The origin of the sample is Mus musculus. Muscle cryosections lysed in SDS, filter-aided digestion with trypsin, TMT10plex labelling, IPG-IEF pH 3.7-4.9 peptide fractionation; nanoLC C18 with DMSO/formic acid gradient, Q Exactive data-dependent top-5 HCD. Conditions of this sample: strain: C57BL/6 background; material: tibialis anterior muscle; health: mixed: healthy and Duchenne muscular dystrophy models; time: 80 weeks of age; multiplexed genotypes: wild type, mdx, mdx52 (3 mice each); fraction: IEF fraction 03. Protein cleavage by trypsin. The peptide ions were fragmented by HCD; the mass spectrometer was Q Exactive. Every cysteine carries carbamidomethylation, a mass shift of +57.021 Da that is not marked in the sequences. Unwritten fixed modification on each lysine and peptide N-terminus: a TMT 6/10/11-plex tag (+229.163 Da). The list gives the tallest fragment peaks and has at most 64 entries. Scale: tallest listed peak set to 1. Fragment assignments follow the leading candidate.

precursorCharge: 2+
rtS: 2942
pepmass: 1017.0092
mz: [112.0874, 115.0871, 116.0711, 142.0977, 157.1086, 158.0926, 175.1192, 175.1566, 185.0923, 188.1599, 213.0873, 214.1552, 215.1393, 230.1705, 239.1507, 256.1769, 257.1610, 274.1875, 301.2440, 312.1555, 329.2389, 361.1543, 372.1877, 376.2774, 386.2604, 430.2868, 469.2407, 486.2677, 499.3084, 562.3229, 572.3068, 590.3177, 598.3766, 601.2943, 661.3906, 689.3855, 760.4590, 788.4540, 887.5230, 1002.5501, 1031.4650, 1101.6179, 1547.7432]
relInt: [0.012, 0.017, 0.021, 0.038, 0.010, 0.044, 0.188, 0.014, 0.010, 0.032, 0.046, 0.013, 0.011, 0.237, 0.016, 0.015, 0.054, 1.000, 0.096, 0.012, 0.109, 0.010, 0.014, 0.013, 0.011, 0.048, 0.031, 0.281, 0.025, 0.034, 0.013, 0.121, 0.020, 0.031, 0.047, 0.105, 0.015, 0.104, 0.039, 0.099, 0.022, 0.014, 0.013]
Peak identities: 274.1875 = y2, 486.2677 = y4, 230.1705 = tag ion, 175.1192 = y1, 590.3177 = b3, 329.2389 = b1, 689.3855 = b4, 788.4540 = b5, 1002.5501 = b7, 301.2440 = a1, 257.1610 = y2-NH3, 430.2868 = b2, 661.3906 = a4, 213.0873 = int. DP, 158.0926 = y1-NH3, 887.5230 = b6, 562.3229 = a3, 601.2943 = y5, 469.2407 = y4-NH3, 1031.4650 = y9, 256.1769 = y2-H2O, 760.4590 = a5, 1101.6179 = b8, 372.1877 = y3-NH3, 1547.7432 = b12, 572.3068 = b3-H2O, 312.1555 = int. PDV, 112.0874 = R-NH3 immonium, 361.1543 = int. TCV, 157.1086 = y1-H2O, 185.0923 = int. DP-CO
Best hit: VTCVVVDVSEDDPDVR
Assignment confidence: 99%
Intensity explained: 93% | Order not shown by the fragments: S9-D11, P13-D14